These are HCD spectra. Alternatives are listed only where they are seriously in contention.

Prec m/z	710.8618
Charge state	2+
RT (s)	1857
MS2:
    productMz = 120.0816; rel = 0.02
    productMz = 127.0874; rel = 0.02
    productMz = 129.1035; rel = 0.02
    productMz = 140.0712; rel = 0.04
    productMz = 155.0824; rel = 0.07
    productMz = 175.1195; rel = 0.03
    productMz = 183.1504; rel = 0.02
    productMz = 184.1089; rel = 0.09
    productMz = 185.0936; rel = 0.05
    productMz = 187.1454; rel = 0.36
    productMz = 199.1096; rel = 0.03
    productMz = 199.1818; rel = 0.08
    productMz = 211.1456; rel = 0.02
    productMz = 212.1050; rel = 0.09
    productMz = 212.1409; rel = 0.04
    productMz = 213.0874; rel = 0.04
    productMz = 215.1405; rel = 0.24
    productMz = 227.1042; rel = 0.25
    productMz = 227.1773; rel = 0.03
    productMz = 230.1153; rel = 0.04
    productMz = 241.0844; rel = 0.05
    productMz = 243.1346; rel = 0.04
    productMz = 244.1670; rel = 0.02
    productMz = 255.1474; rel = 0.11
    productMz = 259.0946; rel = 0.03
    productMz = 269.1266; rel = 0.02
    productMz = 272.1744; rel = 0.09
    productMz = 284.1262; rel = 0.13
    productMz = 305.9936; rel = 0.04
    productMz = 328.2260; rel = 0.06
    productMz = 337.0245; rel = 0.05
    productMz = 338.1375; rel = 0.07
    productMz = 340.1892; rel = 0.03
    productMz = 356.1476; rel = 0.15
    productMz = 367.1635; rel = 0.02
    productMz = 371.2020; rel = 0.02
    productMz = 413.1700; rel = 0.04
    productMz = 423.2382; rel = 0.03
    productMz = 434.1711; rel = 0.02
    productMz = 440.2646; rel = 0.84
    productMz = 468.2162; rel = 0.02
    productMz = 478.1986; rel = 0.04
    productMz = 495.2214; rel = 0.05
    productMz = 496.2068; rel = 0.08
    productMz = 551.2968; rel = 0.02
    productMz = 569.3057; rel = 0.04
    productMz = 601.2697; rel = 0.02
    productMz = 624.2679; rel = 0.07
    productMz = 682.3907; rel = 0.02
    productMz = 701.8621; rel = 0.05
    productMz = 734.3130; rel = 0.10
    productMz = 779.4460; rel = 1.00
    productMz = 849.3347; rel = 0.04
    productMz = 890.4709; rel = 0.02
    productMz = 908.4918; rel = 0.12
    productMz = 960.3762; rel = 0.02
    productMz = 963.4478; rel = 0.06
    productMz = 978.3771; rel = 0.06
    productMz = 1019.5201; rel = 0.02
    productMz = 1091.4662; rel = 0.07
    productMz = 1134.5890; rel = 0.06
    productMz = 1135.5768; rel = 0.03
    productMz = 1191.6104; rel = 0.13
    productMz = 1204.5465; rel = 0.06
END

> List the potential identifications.
- QTGPEEPLEPAPR (firm)

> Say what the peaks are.
GP-CO internal at 127.0874 | GP internal at 155.0824 | y1 at 175.1195 | PL-CO internal at 183.1504 | PE-CO internal at 199.1096 | PL internal at 211.1456 | b2-H2O at 212.1050 | b2-NH3 at 213.0874 | LE-CO internal at 215.1405 | PE internal at 227.1042 | b2 at 230.1153 | EE-H2O internal at 241.0844 | LE internal at 243.1346 | y2-NH3 at 255.1474 | EE internal at 259.0946 | b3-H2O at 269.1266 | y2 at 272.1744 | GPE internal at 284.1262 | PEE-H2O internal at 338.1375 | EPL internal at 340.1892 | PEE internal at 356.1476 | b4-NH3 at 367.1635 | GPEE internal at 413.1700 | y4-NH3 at 423.2382 | y4 at 440.2646 | b5-H2O at 495.2214 | b5-NH3 at 496.2068 | y5-H2O at 551.2968 | y5 at 569.3057 | b6-H2O at 624.2679 | y6 at 682.3907 | parent-H2O^2 at 701.8621 | y7 at 779.4460 | y8-H2O at 890.4709 | y8 at 908.4918 | b9-H2O at 963.4478 | y9-H2O at 1019.5201 | y10 at 1134.5890 | y11 at 1191.6104

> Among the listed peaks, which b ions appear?
b2.

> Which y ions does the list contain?
y1, y2, y4, y5, y6, y7, y8, y10 and y11.

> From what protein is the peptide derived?
Amyloid-beta A4 precursor protein-binding family A member 3 (APBA3, O96018), residues 125 to 137.